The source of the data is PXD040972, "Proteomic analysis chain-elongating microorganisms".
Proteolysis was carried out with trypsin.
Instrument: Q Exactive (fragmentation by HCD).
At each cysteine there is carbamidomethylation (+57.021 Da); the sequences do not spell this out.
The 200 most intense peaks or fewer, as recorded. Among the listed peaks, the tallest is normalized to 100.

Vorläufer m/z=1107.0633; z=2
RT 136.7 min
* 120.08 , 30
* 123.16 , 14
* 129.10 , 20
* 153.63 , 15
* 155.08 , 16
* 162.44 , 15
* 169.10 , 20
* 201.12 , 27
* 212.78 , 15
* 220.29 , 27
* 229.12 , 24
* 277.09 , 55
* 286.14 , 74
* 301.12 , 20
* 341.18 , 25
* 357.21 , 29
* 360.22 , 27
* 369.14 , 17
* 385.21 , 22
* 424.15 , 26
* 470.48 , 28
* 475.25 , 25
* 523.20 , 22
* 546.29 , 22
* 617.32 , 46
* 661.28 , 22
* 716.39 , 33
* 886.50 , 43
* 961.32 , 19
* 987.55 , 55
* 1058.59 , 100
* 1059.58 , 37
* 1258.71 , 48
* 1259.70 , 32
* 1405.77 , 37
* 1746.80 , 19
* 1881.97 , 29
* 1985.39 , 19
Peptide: DLGVM[+15.9949]EFFSIATGIVAADAAAK
ID confidence: confident, 99%
Chemical formula: C99H157N23O32S
Calculated monoisotopic mass: 2212.1086 Da
Error: +1.6 ppm
Share of listed intensity explained: 69%
Backbone bonds with an ion: 14 of 21
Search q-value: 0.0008
Marked peaks: Imm-F at 120.08, y_1-H2O at 129.10, a_2 at 201.12, b_2 at 229.12, internal-M[+15.9949]E at 277.09, b_3 at 286.14, a_4 at 357.21, y_4 at 360.22, b_4 at 385.21, internal-M[+15.9949]EF at 424.15, y_5 at 475.25, y_6 at 546.29, y_7 at 617.32, b_6 at 661.28, y_8 at 716.39, y_10 at 886.50, y_11 at 987.55, y_12 at 1058.59, y_12 13C at 1059.58, y_14 at 1258.71, y_15 at 1405.77